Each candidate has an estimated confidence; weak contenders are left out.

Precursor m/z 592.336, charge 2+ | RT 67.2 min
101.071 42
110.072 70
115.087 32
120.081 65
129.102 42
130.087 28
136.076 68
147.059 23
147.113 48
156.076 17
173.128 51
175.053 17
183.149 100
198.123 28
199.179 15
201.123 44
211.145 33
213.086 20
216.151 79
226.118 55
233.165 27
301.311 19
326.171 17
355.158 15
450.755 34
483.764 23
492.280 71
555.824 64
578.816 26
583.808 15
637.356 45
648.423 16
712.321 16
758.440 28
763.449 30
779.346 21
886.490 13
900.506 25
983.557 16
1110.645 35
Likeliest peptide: SLPQEIIANAK (fair, 80%); else anything else (speculative, 20%)
Observed mass: 1182.657 Da
Peak assignments: 492.280 -> y9++ | 173.128 -> a2 | 147.113 -> y1 | 201.123 -> b2 | 129.102 -> y1-H2O | 101.071 -> imm Q | 758.440 -> y7 | 130.087 -> y1-NH3 | 483.764 -> y9-NH3++ | 983.557 -> y9 | 355.158 -> internal PQE | 886.490 -> y8

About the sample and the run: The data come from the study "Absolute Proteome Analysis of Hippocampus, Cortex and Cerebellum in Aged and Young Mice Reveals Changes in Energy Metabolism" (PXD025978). This one is from Mus musculus. Conditions of this sample: strain: C57BL/10J; extract: SDS lysate, MED FASP LysC and trypsin digest. Protease used: trypsin. The instrument was Q Exactive HF, and the fragmentation method was HCD.